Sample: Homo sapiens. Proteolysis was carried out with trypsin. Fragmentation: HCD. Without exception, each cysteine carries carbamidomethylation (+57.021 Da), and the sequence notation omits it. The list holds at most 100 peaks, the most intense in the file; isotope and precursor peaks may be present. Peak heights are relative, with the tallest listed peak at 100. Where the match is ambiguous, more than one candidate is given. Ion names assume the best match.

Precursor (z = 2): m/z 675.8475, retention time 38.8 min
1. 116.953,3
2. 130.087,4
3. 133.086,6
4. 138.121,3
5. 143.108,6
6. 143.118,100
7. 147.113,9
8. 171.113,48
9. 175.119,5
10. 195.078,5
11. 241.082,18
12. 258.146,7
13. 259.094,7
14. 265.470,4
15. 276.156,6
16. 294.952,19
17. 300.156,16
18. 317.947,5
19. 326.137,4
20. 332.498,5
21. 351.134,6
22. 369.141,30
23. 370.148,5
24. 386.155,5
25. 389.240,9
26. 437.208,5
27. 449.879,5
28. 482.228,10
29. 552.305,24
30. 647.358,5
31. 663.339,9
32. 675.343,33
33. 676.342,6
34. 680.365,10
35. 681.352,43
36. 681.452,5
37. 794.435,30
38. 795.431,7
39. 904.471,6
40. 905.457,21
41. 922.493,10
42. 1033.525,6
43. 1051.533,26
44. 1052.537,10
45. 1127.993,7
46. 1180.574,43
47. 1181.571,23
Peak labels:
130.087 → y1-NH3
143.118 → a2
147.113 → y1
171.113 → b2
241.082 → EE-H2O internal
258.146 → y2-H2O
259.094 → EE internal
276.156 → y2
300.156 → b3
389.240 → y3
552.305 → y4
663.339 → y5-H2O
681.352 → y5
794.435 → y6
795.431 → y6 M+1
904.471 → y7-H2O
905.457 → y7-NH3
922.493 → y7
1033.525 → y8-H2O
1051.533 → y8
1052.537 → y8 M+1
1180.574 → y9
1181.571 → y9 M+1
Candidate sequences: {"AVEEQIEYLQ[Deamidated]K": "99%"}
PTMs: deamidation on Q10; Calculated mass: 1349.6715 Da; Precursor mass error: +6.6 ppm; Bonds covered: 9 of 10; Protein match: E3 ubiquitin-protein ligase BRE1A (RNF20, Q5VTR2); Protein's organism: Homo sapiens; Residues whose order the peaks leave open: A1-V2